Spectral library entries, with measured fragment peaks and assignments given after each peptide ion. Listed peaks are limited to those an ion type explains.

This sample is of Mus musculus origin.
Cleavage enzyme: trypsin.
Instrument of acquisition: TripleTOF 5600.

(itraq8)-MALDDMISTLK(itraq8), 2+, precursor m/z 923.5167
408.254 0.432 "a(1)"
436.248 0.845 "b(1)"
451.310 0.591 "y(1)"
479.298 0.254 "a(2)"
507.281 0.843 "b(2)"
564.414 0.540 "y(2)"
620.386 0.355 "b(3)"
665.446 0.203 "y(3)"
735.400 0.614 "b(4)"
752.484 0.358 "y(4)"
850.439 1.000 "b(5)"
865.567 0.249 "y(5)"
914.517 0.127 "p-H2O 2+"
953.477 0.152 "a(6)"
981.456 0.358 "b(6)"
996.597 0.332 "y(6)"
1094.549 0.840 "b(7)"
1094.618 0.152 "y(7)-NH3"
1111.614 0.204 "y(7)"
1226.677 0.478 "y(8)"
1339.755 0.228 "y(9)"
1377.721 0.477 "b(10)-H2O"
1395.716 0.261 "b(10)"
1410.763 0.330 "y(10)"
How sure: 99%

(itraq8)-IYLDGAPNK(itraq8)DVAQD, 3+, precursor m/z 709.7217
134.043 0.130 "y(1)"
136.074 0.188 "Imm-Y"
244.093 0.230 "y(2)-H2O"
305.211 0.354 "intact tag"
390.297 0.118 "a(1)"
418.296 1.000 "b(1)"
581.359 0.465 "b(2)"
694.438 0.106 "b(3)"
759.429 0.087 "internal PNK(itraq8)D"
809.482 0.201 "b(4)"
848.483 0.118 "b(10) 2+"
858.500 0.118 "internal PNK(itraq8)DV"
866.493 0.439 "b(5)"
929.534 0.118 "internal PNK(itraq8)DVA"
937.521 0.204 "b(6)"
1190.630 0.121 "y(8)"
How sure: 99%

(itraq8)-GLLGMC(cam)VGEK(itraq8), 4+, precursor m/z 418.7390
104.053 0.144 "Imm-M"
305.210 0.670 "intact tag"
362.229 1.000 "b(1)"
447.318 0.397 "a(2)"
451.313 0.931 "y(1)"
475.314 0.641 "b(2)"
580.354 0.134 "y(2)"
588.401 0.231 "b(3)"
637.376 0.346 "y(3)"
645.420 0.833 "b(4)"
776.457 0.127 "b(5)"
How sure: 99%